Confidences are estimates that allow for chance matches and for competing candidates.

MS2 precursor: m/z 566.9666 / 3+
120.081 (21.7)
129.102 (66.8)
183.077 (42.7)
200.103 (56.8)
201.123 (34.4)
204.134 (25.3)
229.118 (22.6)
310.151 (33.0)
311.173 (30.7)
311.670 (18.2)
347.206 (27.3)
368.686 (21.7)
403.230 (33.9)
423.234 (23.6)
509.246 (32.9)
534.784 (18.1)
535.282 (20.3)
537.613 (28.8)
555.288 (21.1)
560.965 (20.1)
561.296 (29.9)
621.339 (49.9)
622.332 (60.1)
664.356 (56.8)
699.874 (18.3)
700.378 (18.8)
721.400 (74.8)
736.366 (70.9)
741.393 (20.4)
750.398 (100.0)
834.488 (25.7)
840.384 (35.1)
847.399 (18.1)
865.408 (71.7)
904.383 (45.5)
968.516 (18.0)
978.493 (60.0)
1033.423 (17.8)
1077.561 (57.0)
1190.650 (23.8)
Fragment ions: 204.134 y2 +KG | 621.339 y6 | 311.173 y6 2+ | 736.366 y7 +D | 368.686 y7 2+ | 865.408 y8 +E | 978.493 y9 +L | 1077.561 y10 +V | 1190.650 y11 +I | 664.356 y12 2+ +H | 699.874 y13 2+ +A | 750.398 y14 2+ +T | 200.103 b2 +AQ | 509.246 b5 +TAH | 622.332 b6 +I | 311.670 b6 2+ | 721.400 b7 +V | 834.488 b8 +L | 847.399 y8-H2O | 741.393 y14-H2O 2+ | 183.077 b2-NH3 | 560.965 precursor-H2O 3+ | 561.296 precursor-NH3 3+ | 310.151 int(TAH) | 423.234 int(TAHI) | 700.378 y13 2+ iso1
Call: AQTAHIVLEDGTKMKG (confidence 99%)
Mods: none | Formula: C72H123N21O24S | Error: +0.5 ppm | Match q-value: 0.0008 | Taxon: Homo sapiens

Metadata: The origin of the sample is Homo sapiens. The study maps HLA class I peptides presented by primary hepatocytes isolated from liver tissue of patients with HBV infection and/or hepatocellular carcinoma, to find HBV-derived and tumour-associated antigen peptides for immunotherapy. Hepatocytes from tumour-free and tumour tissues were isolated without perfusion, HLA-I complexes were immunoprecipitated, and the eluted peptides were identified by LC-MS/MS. Recorded for this sample: extract: HLA-I bound peptides (immunoprecipitation). Protease: none. Fragmentation: HCD; instrument: Orbitrap Fusion Lumos.